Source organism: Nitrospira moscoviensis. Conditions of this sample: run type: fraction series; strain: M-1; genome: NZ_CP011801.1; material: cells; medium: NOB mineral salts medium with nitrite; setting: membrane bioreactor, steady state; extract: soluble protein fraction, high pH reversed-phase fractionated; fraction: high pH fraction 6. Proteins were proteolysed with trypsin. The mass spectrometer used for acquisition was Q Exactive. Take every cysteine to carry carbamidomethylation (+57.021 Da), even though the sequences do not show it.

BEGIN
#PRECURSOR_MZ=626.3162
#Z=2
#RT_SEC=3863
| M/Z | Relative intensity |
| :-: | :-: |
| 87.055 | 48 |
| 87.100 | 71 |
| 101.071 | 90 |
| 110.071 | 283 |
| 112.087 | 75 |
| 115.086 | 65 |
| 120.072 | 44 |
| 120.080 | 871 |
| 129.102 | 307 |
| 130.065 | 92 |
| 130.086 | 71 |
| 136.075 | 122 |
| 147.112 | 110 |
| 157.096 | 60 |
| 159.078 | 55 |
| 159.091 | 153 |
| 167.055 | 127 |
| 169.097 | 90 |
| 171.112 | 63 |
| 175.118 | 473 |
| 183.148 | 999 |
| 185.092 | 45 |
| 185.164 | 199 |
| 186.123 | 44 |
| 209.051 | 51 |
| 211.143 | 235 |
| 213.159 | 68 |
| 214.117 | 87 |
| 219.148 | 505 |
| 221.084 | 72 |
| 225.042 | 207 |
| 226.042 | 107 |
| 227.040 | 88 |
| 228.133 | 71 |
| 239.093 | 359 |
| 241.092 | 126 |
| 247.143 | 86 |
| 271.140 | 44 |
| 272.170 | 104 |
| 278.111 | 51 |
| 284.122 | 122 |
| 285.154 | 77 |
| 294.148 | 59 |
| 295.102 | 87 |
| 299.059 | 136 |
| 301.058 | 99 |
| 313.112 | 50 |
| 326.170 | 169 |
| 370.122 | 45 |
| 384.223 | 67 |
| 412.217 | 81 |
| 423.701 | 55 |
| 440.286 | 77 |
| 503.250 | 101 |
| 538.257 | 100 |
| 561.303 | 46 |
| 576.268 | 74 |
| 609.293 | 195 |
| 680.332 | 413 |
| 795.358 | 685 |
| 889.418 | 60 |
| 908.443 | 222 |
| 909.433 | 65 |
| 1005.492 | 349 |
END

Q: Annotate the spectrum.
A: 175.12 [y1 +R] | 538.26 [y4 +TFD] | 609.29 [y5 +A] | 680.33 [y6 +A] | 795.36 [y7 +D] | 908.44 [y8 +I] | 1005.49 [y9 +P] | 503.25 [y9^2] | 247.14 [b2 +FV] | 219.15 [a2] | 326.17 [internal-PID] | 112.09 [Imm-R-NH3] | 120.08 [Imm-F]

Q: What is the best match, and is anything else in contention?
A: FVPIDAATFDR - 90%